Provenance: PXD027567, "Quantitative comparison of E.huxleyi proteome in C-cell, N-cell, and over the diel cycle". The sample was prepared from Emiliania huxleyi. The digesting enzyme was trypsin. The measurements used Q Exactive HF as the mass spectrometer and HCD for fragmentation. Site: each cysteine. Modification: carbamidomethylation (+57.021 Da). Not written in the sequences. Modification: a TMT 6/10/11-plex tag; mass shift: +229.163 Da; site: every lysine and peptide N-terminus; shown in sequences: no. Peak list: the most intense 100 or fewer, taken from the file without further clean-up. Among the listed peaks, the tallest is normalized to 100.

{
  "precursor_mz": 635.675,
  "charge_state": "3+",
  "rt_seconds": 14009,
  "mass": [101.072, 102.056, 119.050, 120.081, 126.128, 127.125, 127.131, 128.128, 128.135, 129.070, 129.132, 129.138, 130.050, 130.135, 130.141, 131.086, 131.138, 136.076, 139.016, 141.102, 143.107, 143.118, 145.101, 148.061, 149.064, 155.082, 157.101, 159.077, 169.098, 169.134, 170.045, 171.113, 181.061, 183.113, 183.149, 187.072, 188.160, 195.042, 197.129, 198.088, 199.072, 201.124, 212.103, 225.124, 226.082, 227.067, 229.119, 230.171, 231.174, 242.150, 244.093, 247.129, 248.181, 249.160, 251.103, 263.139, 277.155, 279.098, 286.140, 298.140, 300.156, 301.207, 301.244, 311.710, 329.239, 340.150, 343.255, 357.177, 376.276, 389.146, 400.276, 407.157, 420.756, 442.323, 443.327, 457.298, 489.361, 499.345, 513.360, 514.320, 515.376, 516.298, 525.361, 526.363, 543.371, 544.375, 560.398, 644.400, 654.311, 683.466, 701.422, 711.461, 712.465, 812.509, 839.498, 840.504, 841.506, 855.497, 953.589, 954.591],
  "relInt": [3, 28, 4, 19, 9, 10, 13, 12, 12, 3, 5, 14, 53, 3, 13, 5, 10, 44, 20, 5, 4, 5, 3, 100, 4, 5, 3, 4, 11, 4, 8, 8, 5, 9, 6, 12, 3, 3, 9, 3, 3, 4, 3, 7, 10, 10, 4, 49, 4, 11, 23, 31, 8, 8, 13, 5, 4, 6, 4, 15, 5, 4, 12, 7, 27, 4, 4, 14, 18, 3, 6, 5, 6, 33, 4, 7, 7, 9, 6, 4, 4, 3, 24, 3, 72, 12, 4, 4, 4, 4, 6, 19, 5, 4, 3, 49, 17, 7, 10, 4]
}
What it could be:
1) VLTPAEIQDYLGEVE	99%
Mods: only the fixed ones | Elemental formula: C83[13C]4H138N17[15N]O29 | Explained intensity: 76% | Bonds covered: 8 of 14 | Protein's organism: Emiliania huxleyi | Neutral mass: 1904.003 Da | Residues the ladder does not order: P4-A5, Q8-E13
Ions assigned: immonium Q at 101.072, immonium E at 102.056, reporter at 126.128, reporter at 127.125, reporter at 127.131, reporter at 128.128, reporter at 128.135, reporter at 129.132, reporter at 129.138, y(1)-H2O at 130.050, reporter at 130.135, reporter at 130.141, reporter at 131.138, immonium Y at 136.076, internal-PA-CO at 141.102, internal-LG-CO at 143.118, y(1) at 148.061, y(1)+i at 149.064, internal-GE-CO at 159.077, internal-PA at 169.098, internal-LG at 171.113, internal-GE at 187.072, y(2)-H2O at 229.119, intact tag at 230.171, intact tag+i at 231.174, internal-IQ at 242.150, internal-QD at 244.093, y(2) at 247.129, internal-YL-CO at 249.160, internal-DY-CO at 251.103, internal-YL at 277.155, internal-DY at 279.098, internal-GEV at 286.140, internal-PAE at 298.140, internal-LGE at 300.156, a(1) at 301.244, b(1) at 329.239, internal-IQD at 357.177, internal-QDY at 407.157, b(2) at 442.323, b(2)+i at 443.327, a(3) at 515.376, b(3)-H2O at 525.361, b(3)-H2O+i at 526.363, b(3) at 543.371, b(3)+i at 544.375, internal-PAEIQD at 654.311, a(5) at 683.466, b(5) at 711.461, b(5)+i at 712.465, a(6) at 812.509, b(6) at 840.504, b(6)+i at 841.506, b(7) at 953.589, b(7)+i at 954.591